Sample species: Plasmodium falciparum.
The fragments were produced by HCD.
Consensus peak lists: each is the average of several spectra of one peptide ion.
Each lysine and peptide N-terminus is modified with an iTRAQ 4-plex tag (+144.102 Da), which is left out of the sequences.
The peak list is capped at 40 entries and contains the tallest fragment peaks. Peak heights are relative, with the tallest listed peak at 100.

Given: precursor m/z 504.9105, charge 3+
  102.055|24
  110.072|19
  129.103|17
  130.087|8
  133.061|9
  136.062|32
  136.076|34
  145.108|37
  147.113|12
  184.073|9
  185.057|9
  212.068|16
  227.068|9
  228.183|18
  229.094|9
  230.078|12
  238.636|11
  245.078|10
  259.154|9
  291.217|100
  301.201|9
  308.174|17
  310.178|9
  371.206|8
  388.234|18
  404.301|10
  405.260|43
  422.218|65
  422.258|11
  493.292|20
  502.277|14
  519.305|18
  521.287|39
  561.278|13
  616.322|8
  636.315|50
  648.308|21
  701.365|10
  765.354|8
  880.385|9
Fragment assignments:
| m/z | ion |
|---|---|
| 102.055 | imm. E |
| 136.076 | imm. Y |
| 145.108 | whole tag |
| 227.068 | int. DE-H2O |
| 229.094 | int. NN |
| 230.078 | int. DN |
| 245.078 | int. DE |
| 291.217 | y1 |
| 308.174 | b1 |
| 388.234 | y2-NH3 |
| 405.260 | y2 |
| 422.218 | b2 |
| 493.292 | a3 |
| 502.277 | y3-NH3 |
| 519.305 | y3 |
| 521.287 | b3 |
| 616.322 | y4-NH3 |
| 636.315 | b4 |
| 765.354 | b5 |
| 880.385 | b6 |
Peptide: YNVDEDNNNK
Estimated confidence: firm, 99%
Chemical formula: C57[13C]6H97N17[15N]2O24
Monoisotopic mass: 1511.7096 Da